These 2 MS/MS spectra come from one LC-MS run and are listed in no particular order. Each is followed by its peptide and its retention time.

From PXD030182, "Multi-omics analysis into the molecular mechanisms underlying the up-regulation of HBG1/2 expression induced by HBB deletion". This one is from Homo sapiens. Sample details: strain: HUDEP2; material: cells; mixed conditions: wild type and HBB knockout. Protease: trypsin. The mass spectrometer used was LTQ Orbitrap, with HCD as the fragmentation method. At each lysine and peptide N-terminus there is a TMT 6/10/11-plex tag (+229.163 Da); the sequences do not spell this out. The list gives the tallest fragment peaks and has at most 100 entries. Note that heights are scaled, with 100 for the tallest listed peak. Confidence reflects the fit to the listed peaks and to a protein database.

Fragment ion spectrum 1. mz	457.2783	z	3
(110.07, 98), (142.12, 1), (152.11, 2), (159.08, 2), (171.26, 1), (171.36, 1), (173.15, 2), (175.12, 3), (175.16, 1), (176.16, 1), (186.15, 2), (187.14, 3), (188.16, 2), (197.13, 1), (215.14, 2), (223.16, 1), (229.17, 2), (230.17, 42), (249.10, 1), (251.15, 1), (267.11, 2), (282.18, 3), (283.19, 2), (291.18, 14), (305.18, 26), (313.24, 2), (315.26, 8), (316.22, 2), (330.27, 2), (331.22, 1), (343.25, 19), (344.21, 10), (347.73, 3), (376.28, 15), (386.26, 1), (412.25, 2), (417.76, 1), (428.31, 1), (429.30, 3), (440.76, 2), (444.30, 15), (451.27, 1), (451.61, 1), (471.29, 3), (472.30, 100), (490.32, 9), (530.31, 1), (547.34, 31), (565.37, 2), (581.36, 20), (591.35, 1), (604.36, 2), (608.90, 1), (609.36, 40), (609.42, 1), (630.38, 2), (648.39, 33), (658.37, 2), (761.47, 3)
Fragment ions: {"y1": 376.28, "y2": 490.32, "y3": 547.34, "y4": 648.39, "y5": 761.47, "b1": 343.25, "b2": 472.30, "b3": 609.36, "b3(2+)": 305.18, "b5(2+)": 412.25, "b6(2+)": 440.76, "y3-NH3": 530.31, "y4-H2O": 630.38, "b3-H2O": 591.35, "a1": 315.26, "a2": 444.30, "a3": 581.36, "precursor-H2O(3+)": 451.27, "internal TG": 159.08, "internal LT-CO": 187.14, "internal LT-H2O": 197.13, "internal LT": 215.14, "internal HL-CO": 223.16, "internal EH-H2O": 249.10, "internal HL": 251.15, "internal EH": 267.11, "H immonium": 110.07, "cleaved tag": 230.17, "precursor-H2O(3+) 13C": 451.61}
Hits:
  LEHLTGNK, 0.99
RT (min): 52.4

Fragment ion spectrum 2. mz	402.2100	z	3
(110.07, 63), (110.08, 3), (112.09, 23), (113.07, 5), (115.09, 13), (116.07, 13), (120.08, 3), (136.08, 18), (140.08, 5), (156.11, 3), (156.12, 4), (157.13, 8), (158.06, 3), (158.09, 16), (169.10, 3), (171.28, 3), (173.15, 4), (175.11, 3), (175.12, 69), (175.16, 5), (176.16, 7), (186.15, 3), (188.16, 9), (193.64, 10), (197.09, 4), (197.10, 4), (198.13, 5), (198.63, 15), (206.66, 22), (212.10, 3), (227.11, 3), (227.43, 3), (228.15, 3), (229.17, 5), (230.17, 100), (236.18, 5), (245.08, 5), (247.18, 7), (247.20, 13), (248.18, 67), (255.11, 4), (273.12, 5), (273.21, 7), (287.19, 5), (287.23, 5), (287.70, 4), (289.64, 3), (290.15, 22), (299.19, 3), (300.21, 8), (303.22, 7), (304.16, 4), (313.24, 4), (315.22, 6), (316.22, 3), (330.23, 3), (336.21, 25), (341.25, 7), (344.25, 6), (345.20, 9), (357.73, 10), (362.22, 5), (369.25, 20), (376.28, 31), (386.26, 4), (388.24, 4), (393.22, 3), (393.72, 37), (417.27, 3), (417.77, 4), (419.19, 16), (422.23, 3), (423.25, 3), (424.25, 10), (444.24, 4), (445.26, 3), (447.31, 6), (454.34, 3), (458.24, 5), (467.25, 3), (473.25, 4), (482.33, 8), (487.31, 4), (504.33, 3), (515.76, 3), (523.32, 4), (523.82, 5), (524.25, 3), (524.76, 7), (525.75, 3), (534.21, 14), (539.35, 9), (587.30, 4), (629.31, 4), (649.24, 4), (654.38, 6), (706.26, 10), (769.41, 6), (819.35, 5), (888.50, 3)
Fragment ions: {"y1": 175.12, "y2": 290.15, "y3": 419.19, "y4": 534.21, "y5": 649.24, "y6": 706.26, "y7": 819.35, "b1(2+)": 193.64, "b4(2+)": 336.21, "b5(2+)": 393.72, "b6(2+)": 458.24, "b7(2+)": 515.76, "y1-NH3": 158.09, "y2-NH3": 273.12, "b2-NH3": 482.33, "b3-NH3": 539.35, "b4-NH3": 654.38, "b5-NH3": 769.41, "R-NH3 immonium": 112.09, "cleaved tag": 230.17}
Hits:
  RLGDDEDR, 0.99
RT (min): 20.3